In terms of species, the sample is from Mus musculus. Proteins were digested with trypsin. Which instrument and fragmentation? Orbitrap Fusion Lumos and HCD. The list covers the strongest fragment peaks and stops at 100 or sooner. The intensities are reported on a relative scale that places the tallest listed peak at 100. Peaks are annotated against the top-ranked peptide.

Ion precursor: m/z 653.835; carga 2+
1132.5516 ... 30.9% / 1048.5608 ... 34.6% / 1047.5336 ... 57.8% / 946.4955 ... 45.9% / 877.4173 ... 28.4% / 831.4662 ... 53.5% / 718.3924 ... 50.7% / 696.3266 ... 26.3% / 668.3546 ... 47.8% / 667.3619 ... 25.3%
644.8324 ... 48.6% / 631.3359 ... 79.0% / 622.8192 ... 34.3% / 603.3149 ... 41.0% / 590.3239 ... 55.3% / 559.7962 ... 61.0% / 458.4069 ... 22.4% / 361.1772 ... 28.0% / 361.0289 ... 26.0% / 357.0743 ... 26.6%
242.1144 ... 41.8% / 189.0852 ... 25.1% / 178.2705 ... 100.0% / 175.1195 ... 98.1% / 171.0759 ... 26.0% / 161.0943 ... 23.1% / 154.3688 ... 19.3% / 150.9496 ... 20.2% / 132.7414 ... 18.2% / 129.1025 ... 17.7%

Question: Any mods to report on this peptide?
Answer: No reportable modification.

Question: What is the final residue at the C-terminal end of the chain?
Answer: Arginine [R].

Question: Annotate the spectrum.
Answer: a2 = 161.0943, b2-H2O = 171.0759, y1 = 175.1195, b2 = 189.0852, b3-H2O = 242.1144, b4 = 361.1772, y10 2+ = 559.7962, y5 = 590.3239, y11 2+ = 603.3149, precursor-H2O 2+ = 644.8324, y6 = 718.3924, y7 = 831.4662, b9 = 946.4955, y9 = 1047.5336, b11 = 1132.5516

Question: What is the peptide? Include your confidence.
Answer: TSATDLQTKADR
ID confidence: very high, 99%
Next best: nothing close

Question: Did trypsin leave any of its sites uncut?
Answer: It contains 1, located after K9.

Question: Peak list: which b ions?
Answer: b2, b4, b9 and b11.